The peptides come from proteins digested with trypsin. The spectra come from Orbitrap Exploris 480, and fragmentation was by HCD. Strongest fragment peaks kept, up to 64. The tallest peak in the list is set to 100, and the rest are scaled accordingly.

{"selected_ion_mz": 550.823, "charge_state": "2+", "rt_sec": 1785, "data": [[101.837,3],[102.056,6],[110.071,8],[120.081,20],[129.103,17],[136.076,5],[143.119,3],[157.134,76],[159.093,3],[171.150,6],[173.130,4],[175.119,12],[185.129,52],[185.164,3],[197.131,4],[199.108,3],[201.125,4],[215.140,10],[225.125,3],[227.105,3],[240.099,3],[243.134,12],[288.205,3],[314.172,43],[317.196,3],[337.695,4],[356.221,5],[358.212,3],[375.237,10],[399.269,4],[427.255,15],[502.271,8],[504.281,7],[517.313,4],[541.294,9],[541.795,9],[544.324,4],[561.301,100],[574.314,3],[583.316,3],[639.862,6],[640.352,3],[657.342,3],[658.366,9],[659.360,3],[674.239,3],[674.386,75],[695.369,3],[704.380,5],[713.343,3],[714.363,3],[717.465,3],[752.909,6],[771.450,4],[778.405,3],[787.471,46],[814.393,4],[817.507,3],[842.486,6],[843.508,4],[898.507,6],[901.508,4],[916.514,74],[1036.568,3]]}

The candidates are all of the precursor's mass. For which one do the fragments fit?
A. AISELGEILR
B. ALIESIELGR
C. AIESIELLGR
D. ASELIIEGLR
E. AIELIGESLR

Option E. Matched b and y ions by option: 4 for A, 6 for B, 5 for C, 2 for D and 12 for E.

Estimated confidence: very high, 99%
Annotated peaks: 175.119 is y1, 288.205 is y2, 375.237 is y3, 504.281 is y4, 561.301 is y5, 674.386 is y6, 337.695 is y6^2, 787.471 is y7, 916.514 is y8, 185.129 is b2, 314.172 is b3, 427.255 is b4, 358.212 is y3-NH3, 898.507 is y8-H2O, 157.134 is a2, 173.130 is internal SL-CO, 201.125 is internal SL, 215.140 is internal IE-CO, 225.125 is internal IE-H2O, 243.134 is internal IE, 356.221 is internal IEL, 102.056 is immonium E